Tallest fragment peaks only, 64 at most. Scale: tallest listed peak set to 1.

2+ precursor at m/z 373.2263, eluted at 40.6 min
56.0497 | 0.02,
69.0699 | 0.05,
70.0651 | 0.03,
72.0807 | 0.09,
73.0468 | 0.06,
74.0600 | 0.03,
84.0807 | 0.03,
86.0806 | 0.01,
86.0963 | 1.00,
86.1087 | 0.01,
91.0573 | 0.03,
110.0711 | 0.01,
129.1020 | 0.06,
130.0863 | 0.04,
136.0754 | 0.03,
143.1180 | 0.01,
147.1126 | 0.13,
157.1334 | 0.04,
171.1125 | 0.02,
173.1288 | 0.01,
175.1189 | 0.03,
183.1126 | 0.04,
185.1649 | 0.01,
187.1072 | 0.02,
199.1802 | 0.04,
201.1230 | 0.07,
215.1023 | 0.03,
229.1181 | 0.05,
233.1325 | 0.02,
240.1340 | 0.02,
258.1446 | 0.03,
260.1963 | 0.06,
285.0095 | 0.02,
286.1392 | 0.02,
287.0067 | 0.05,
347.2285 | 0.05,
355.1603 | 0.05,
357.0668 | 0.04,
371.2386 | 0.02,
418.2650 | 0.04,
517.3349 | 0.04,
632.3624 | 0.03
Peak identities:
72.08 → immonium V
84.08 → immonium K-NH3
86.10 → immonium L/I
129.10 → y1-H2O+
130.09 → y1-NH3+
143.12 → VA-CO internal
147.11 → y1+
171.11 → VA internal
187.11 → DV-CO internal
201.12 → a2+
215.10 → DV internal
229.12 → b2+
240.13 → VAS-H2O internal
258.14 → VAS internal
260.20 → y2+
286.14 → DVA internal
347.23 → y3+
418.27 → y4+
517.33 → y5+
632.36 → y6+
Proposed peptide: IDVASIK (99%)
Formula: C33H60N8O11
Mass error: -0.1 ppm
Intensity explained: 74%
Bonds covered: 6 of 6
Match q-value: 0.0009
Source protein: KRR1 small subunit processome component homolog (KRR1, Q13601)
Position in protein: 341-347
Taxon: Homo sapiens
Observed mass: 744.438 Da

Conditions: Species listed for the study: Caenorhabditis elegans and Homo sapiens. Digestion protease: trypsin. MS/MS on Q Exactive HF, fragmentation by HCD.